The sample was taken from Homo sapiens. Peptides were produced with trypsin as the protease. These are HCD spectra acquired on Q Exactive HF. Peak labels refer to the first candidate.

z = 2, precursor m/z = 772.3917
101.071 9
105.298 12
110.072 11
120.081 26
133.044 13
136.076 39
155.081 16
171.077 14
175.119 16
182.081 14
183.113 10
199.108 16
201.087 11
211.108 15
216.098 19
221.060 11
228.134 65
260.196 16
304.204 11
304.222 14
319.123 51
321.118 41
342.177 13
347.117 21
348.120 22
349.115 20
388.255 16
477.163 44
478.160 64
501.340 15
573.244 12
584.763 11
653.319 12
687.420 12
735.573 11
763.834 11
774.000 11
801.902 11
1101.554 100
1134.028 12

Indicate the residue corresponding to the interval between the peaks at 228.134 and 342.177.
The peaks are 114.043 apart, matching asparagine (N) with residue mass 114.043.

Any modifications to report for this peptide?
No, none.

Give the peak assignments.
{"y2 +LK": 260.196, "y3 +Q": 388.255, "y4 +L": 501.340, "y5 +W": 687.420, "y9": 1101.554, "b2 +LN": 228.134, "b3 +N": 342.177, "b2-NH3": 211.108, "immonium Q": 101.071}

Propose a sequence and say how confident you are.
LNNTPDSDWLQLK, probability 99%

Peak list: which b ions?
b2 and b3.

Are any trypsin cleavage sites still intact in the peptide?
No.

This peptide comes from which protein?
Zinc transporter ZIP10 (SLC39A10, Q9ULF5), residues 550 to 562.

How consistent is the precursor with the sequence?
The mass error is +0.7 ppm, as the calculated m/z is 772.3912.